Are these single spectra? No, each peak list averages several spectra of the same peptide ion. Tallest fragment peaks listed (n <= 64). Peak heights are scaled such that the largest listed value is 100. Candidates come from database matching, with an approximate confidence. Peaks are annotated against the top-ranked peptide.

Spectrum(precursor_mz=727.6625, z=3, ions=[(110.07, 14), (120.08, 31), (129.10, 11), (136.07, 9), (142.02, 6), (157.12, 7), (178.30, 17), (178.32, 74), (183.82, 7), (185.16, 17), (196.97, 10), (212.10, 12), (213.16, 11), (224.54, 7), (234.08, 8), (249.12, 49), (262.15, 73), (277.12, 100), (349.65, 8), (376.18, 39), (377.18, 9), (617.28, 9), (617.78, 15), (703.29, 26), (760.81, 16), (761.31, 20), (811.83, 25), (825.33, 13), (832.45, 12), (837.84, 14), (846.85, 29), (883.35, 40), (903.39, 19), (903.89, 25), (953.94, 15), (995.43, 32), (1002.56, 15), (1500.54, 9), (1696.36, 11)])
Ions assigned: 262.15 -> y2 +SR, 377.18 -> y3 +D, 825.33 -> y7, 995.43 -> y9 +LG, 617.28 -> y11^2+ +TH, 703.29 -> y13^2+ +GD, 760.81 -> y14^2+ +N[+0.9840], 846.85 -> y16^2+ +AT, 903.39 -> y17^2+ +L, 277.12 -> b2 +FE, 376.18 -> b3 +V, 837.84 -> y16-H2O^2+, 249.12 -> a2, 185.16 -> internal VL-CO, 213.16 -> internal VL, 110.07 -> imm(H), 120.08 -> imm(F), 761.31 -> y14^2+ 13C, 903.89 -> y17^2+ 13C
Potential peptides: {"FEVLATN[+0.9840]GDTHLGGEDFDSR": 0.99}
Formula: C93H137N25O36; Calculated monoisotopic mass: 2179.9658 Da; Matched intensity: 63%; Cleavages seen: 10 of 19; Protein's organism: Escherichia coli; Residues the ladder does not order: F1-E2, A5-T6, G8-D9, T10-H11, L12-G13, G14-F17, S19-R20

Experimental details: Sample from Escherichia coli. The fragmentation method was HCD.